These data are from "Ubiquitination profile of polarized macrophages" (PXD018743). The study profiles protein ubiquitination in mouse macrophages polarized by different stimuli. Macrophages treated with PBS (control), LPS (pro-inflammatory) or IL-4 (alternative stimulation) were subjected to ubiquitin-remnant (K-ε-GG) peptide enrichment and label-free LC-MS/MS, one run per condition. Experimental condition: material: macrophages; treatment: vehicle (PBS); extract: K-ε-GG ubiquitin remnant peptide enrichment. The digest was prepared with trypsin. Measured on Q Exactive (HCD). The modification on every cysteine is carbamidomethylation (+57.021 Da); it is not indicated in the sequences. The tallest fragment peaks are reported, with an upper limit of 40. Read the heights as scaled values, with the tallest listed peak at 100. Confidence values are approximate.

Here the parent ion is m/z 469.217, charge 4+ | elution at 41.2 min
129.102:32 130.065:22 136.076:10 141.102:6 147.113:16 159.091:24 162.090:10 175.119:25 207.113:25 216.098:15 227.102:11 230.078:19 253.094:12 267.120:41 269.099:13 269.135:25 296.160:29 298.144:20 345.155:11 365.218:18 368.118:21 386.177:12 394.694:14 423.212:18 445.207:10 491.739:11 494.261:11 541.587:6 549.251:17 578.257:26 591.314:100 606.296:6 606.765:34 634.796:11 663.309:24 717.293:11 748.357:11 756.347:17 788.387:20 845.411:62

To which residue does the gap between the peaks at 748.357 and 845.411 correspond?
They sit 97.054 apart, and that matches proline (P) (residue mass 97.053).

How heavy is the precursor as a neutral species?
By the relation M = (m/z − 1.00728) × 4, M is 1872.839 Da.

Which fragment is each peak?
175.119,y(1) +R
748.357,y(5)
845.411,y(6) +P
423.212,y(6)(2+)
491.739,y(7)(2+) +H
606.765,y(9)(2+) +DD
663.309,y(10)(2+) +L
756.347,y(11)(2+) +W
549.251,b(4)
345.155,b(3)-H2O
207.113,a(2)
368.118,internal DDH
159.091,W immonium

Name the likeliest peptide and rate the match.
FSQWLDDHPSEK[GG]DR (0.99)

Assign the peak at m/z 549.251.
What appears at m/z 549.251 is b(4), namely the first 4 residues (FSQW), charge 1+.